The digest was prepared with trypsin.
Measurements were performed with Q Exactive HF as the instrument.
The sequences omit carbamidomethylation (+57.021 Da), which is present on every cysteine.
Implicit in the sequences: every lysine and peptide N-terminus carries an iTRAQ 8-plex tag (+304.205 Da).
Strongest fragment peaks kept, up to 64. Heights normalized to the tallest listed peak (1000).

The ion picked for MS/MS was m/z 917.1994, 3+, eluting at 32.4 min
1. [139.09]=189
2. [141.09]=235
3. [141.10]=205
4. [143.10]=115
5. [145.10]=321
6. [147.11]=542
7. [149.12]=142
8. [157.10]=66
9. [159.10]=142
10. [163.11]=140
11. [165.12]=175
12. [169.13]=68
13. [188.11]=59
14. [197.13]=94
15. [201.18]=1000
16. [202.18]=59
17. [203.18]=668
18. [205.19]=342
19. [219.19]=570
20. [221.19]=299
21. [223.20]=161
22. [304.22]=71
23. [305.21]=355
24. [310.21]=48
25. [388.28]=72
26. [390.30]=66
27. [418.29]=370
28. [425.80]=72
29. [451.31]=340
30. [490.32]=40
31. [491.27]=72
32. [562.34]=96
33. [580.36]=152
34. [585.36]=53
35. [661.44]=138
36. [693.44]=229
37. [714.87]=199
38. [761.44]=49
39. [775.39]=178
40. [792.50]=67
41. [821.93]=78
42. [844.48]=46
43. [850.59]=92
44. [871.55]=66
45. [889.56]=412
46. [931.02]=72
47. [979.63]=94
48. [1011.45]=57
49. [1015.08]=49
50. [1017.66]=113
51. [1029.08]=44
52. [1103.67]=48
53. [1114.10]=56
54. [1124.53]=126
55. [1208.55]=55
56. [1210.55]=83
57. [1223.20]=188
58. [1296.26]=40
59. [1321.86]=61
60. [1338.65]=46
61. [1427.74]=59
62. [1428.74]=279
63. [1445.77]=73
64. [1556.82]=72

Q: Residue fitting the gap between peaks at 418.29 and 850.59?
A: They sit 432.30 apart, and that matches lysine (K) with an iTRAQ 8-plex tag (residue mass 432.30).

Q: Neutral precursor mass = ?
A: Mass (neutral) 2748.576 Da, computed as (m/z − 1.00728) × 3.

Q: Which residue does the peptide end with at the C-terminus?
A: It is lysine (K).

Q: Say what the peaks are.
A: 305.21: intact tag; 390.30: a1; 418.29: b1; 425.80: b2++; 451.31: y1; 490.32: b3++; 562.34: y2-H2O; 580.36: y2; 693.44: y3; 850.59: b2; 979.63: b3; 1029.08: b9++

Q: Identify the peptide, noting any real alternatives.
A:
1. LKECCDKPLLEK | confident